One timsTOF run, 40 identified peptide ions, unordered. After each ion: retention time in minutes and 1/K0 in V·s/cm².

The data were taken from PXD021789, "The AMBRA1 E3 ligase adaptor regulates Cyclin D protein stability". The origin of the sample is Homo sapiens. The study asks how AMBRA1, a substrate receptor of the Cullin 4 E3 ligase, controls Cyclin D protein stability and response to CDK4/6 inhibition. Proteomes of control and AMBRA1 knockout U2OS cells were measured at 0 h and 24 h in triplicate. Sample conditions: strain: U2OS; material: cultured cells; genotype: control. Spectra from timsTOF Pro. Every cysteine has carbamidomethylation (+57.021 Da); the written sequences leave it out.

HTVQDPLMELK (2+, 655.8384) RT 17.5 min; 1/K0 = 0.988
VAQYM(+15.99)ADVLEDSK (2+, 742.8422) RT 14.3 min; 1/K0 = 1.022
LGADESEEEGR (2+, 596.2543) RT 3.4 min; 1/K0 = 0.865
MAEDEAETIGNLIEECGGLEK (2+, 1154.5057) RT 28.6 min; 1/K0 = 1.263
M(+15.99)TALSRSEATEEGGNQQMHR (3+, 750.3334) RT 23.6 min; 1/K0 = 0.913
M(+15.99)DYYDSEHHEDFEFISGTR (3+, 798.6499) RT 18.9 min; 1/K0 = 0.957
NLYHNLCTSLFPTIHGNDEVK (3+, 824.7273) RT 23.4 min; 1/K0 = 1.076
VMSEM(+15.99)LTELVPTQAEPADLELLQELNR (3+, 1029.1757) RT 36.6 min; 1/K0 = 1.104
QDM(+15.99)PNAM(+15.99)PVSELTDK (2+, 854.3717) RT 13.5 min; 1/K0 = 1.069
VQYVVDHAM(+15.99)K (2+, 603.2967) RT 6.3 min; 1/K0 = 0.941
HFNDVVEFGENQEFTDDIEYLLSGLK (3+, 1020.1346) RT 40.9 min; 1/K0 = 1.029
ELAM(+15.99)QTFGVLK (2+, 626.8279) RT 19.3 min; 1/K0 = 0.952
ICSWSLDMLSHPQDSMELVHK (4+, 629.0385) RT 26.6 min; 1/K0 = 0.893
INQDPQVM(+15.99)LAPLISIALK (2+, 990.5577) RT 34.8 min; 1/K0 = 1.214
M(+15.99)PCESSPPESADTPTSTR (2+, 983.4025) RT 8.2 min; 1/K0 = 1.110
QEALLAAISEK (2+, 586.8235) RT 20.2 min; 1/K0 = 0.929
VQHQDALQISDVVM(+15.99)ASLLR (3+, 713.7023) RT 27.4 min; 1/K0 = 0.919
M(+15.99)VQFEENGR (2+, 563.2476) RT 7.5 min; 1/K0 = 0.863
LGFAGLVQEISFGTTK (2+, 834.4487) RT 32.8 min; 1/K0 = 1.086
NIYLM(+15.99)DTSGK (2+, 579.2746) RT 10.7 min; 1/K0 = 0.901
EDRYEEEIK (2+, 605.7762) RT 6.7 min; 1/K0 = 0.935
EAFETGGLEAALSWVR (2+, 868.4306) RT 32.7 min; 1/K0 = 1.088
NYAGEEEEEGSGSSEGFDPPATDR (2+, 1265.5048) RT 14.3 min; 1/K0 = 1.241
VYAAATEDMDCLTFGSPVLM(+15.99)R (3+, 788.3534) RT 26.8 min; 1/K0 = 1.021
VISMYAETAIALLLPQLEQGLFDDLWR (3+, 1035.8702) RT 47.1 min; 1/K0 = 1.102
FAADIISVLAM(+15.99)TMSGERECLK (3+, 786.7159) RT 32.2 min; 1/K0 = 1.034
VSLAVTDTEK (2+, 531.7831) RT 8.4 min; 1/K0 = 0.884
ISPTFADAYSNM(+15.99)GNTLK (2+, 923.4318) RT 18.8 min; 1/K0 = 1.152
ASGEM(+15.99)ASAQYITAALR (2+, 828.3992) RT 20.4 min; 1/K0 = 1.064
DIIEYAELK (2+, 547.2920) RT 24.4 min; 1/K0 = 0.901
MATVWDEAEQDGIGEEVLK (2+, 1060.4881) RT 26.3 min; 1/K0 = 1.240
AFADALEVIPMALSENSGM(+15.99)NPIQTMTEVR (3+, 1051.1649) RT 38.7 min; 1/K0 = 1.095
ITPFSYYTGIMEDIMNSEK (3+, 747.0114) RT 40.1 min; 1/K0 = 0.998
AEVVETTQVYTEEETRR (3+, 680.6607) RT 13.9 min; 1/K0 = 0.924
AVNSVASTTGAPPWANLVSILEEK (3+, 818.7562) RT 38.4 min; 1/K0 = 0.947
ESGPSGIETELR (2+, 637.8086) RT 14.2 min; 1/K0 = 0.932
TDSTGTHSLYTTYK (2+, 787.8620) RT 9.7 min; 1/K0 = 1.039
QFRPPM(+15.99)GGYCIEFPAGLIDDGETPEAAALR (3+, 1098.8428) RT 30.6 min; 1/K0 = 1.088
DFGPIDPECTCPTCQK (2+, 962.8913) RT 18.2 min; 1/K0 = 1.123
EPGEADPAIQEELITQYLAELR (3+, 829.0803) RT 36.8 min; 1/K0 = 1.042